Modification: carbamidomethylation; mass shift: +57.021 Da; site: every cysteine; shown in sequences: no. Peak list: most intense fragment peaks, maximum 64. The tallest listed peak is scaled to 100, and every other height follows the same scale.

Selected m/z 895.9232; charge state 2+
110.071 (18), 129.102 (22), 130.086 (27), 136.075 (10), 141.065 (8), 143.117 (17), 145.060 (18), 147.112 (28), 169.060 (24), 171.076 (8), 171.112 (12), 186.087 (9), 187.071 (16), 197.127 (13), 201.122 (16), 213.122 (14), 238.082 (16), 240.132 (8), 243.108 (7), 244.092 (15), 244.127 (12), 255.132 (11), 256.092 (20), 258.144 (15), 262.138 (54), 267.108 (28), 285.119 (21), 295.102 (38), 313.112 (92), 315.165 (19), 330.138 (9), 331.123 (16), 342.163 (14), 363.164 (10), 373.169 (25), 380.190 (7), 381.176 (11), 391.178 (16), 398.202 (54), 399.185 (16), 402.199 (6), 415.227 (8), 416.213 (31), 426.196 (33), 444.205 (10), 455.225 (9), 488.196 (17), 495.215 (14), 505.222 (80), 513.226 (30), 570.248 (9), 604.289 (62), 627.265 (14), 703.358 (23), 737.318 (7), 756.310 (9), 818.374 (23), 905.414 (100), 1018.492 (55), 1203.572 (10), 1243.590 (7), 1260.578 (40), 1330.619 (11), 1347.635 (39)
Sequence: unidentified
Observed mass: 1789.832 Da

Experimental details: Proteins were proteolysed with trypsin. Instrument of acquisition: Q Exactive. Where isotope peaks gave a fragment's charge, it was converted to its singly charged m/z.